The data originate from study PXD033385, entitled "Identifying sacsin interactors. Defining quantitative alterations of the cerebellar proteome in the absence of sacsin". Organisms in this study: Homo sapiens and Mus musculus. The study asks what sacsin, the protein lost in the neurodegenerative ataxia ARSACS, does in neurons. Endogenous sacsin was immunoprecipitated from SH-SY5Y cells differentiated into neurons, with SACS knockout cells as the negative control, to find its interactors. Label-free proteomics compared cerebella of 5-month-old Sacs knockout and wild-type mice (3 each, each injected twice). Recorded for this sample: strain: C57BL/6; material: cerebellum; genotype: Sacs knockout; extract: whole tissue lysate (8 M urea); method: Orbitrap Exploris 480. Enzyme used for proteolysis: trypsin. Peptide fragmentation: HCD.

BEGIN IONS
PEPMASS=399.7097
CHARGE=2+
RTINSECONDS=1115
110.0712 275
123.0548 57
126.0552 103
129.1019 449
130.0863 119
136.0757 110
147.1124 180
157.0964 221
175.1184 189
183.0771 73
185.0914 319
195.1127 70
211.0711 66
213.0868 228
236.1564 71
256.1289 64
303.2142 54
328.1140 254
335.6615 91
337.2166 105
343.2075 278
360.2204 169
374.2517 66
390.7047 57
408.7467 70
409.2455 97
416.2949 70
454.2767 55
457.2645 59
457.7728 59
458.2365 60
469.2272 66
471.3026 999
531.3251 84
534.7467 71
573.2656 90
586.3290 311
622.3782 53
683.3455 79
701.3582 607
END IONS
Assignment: PDDPARK [99%]
Mods: none | Formula: C33H55N11O12 | Theoretical neutral mass: 797.4032 Da | Intensity explained: 59% | Bond coverage: 6 of 6 | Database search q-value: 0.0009 | Precursor neutral mass: 797.405 Da | Residues the ladder does not order: none
Assigned peaks: 471.30 -> y4, 701.36 -> y6, 129.10 -> y1-H2O, 185.09 -> a2, 586.33 -> y5, 328.11 -> b3, 213.09 -> b2, 147.11 -> y1, 130.09 -> y1-NH3, 683.35 -> y6-H2O, 236.16 -> y4²⁺, 374.25 -> y3, 390.70 -> parent-H2O²⁺, 454.28 -> y4-NH3, 303.21 -> y2